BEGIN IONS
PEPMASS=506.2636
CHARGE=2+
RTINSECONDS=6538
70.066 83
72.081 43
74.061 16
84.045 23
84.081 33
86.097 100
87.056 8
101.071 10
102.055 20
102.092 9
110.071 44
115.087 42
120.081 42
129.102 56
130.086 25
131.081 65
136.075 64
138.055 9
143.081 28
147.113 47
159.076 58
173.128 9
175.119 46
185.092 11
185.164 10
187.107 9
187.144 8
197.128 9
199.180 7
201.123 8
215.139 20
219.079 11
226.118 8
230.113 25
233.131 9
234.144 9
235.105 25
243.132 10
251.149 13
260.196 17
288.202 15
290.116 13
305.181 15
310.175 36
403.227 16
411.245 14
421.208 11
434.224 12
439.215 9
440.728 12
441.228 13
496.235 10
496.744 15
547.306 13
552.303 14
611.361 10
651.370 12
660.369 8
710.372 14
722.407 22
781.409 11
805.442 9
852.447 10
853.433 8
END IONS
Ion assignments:
ion	m/z
immonium V	72.081
immonium E-H2O	84.045
immonium K-NH3	84.081
immonium L/I	86.097
immonium E	102.055
a_2	115.087
y_1-H2O	129.102
y_1-NH3	130.086
immonium Y	136.075
b_2	143.081
y_1	147.113
b_3-CH4SO	226.118
b_3	290.116
y_2	310.175
y_3-H2O	421.208
y_3	439.215
y_4	552.303
y_5	651.370
y_6	722.407
y_7-CH4SO	805.442
Peptide: AAM[Oxidation]AVLEYK
Confidence: almost certain, 99%
Modified residues: oxidation on M3; Theoretical neutral mass: 1010.5107 Da; Error: +2.0 ppm; Bonds covered: 7 of 8; Source protein: Large ribosomal subunit protein bL17m (mrpl17, Q66I81); Position in protein: 119-127; Species: Danio rerio; Precursor neutral mass: 1010.513 Da; Order taken from the database: none

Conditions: This sample is of Danio rerio origin. Sample details: material: whole brain homogenate. Digestion protease: trypsin. Acquired on Q Exactive.